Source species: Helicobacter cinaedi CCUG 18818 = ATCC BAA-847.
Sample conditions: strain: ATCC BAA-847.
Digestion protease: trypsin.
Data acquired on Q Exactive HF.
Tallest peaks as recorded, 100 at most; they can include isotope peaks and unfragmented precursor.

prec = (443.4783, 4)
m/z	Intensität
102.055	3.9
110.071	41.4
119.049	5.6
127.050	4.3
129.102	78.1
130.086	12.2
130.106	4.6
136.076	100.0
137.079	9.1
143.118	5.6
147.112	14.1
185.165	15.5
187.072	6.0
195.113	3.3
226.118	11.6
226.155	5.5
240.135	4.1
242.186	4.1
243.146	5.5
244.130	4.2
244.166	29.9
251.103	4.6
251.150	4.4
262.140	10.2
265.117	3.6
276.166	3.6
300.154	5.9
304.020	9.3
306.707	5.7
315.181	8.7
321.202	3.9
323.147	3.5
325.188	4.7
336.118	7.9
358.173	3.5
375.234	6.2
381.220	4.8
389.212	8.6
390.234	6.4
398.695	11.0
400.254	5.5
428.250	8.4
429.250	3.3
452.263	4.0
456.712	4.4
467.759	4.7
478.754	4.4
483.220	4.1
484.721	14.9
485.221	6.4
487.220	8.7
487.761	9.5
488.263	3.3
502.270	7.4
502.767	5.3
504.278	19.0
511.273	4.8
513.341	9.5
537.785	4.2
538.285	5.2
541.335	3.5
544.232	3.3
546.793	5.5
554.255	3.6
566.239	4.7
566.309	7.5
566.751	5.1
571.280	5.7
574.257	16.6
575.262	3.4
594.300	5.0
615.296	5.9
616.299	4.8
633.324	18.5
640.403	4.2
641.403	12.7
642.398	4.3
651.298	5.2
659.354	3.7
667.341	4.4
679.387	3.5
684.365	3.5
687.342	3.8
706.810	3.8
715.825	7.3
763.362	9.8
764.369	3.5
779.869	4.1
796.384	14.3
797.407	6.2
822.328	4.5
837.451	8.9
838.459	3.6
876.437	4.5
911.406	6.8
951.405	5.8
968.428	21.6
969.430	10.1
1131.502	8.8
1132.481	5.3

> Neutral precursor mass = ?
Neutral mass = 4 × (m/z − 1.00728) = 1769.884 Da.

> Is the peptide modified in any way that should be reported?
Nope.

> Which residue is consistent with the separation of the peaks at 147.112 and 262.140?
Spacing 115.028 -> aspartate (D), residue mass 115.027.

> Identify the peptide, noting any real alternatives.
- VLKEGLYGDYENKDK (prob. 99%)

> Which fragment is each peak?
102.06 = imm E | 129.10 = y1-H2O | 130.09 = y1-NH3 | 130.11 = y1-H2O M+1 | 136.08 = imm Y | 137.08 = imm Y M+1 | 147.11 = y1 | 185.17 = a2 | 244.13 = y2-H2O | 262.14 = y2 | 300.15 = int. EGL | 336.12 = int. YGD | 358.17 = int. NKD | 390.23 = y3 | 398.70 = y6²⁺ | 428.25 = int. LKEG | 429.25 = int. LKEG M+1 | 484.72 = y8²⁺ | 485.22 = y8²⁺ M+1 | 504.28 = y4 | 633.32 = y5 | 640.40 = b6 | 651.30 = y11²⁺ | 706.81 = y12-H2O²⁺ | 715.83 = y12²⁺ | 779.87 = y13²⁺ | 796.38 = y6 | 911.41 = y7 | 951.41 = y8-NH3 | 968.43 = y8 | 969.43 = y8 M+1 | 1131.50 = y9
Another precursor seems to contribute: KDQQALLHSALNAHPK, charge 4, m/z 443.50; its peaks: 244.17 = y2 | 452.26 = y4 | 571.28 = b5 | 679.39 = y6 | 684.37 = b6 | 837.45 = y8